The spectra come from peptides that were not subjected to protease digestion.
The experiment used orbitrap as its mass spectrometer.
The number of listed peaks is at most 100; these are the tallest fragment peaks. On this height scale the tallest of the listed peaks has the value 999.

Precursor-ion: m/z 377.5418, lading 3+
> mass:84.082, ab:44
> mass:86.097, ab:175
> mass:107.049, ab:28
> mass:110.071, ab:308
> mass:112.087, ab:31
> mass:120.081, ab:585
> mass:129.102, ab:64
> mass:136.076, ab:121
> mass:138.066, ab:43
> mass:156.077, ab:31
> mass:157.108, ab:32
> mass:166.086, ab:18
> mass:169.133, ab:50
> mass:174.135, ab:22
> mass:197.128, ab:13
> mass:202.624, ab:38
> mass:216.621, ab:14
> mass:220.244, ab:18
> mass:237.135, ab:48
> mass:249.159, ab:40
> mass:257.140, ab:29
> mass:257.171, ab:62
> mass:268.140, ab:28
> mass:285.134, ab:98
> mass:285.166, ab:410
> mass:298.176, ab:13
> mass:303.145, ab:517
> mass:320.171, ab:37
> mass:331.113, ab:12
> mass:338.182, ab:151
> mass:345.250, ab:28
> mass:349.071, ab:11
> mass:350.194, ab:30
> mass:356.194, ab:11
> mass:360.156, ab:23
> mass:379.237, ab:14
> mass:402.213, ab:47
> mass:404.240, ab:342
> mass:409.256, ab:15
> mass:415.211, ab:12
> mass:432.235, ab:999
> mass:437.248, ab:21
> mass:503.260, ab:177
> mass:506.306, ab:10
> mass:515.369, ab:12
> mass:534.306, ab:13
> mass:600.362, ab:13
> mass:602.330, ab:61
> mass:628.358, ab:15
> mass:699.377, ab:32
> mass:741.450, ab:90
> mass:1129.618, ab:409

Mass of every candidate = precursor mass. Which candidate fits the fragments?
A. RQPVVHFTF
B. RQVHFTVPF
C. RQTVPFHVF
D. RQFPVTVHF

The answer is D.

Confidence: very strong
Annotated peaks: 432.235 = b3 | 120.081 = F immonium | 303.145 = y2 | 285.166 = b2 | 404.240 = a3 | 110.071 = H immonium | 503.260 = y4 | 338.182 = int TVH | 285.134 = y2-18 | 257.171 = a2 | 602.330 = y5 | 169.133 = int PV-28 | 237.135 = int VH | 402.213 = y3 | 320.171 = int TVH-18 | 699.377 = y6 | 112.087 = R-17 immonium | 350.194 = y6(2+) | 268.140 = b2-17 | 437.248 = int VTVH | 166.086 = y1 | 628.358 = b5 | 216.621 = b3(2+) | 534.306 = int PVTVH | 298.176 = int PVT | 197.128 = int PV | 600.362 = a5 | 415.211 = b3-17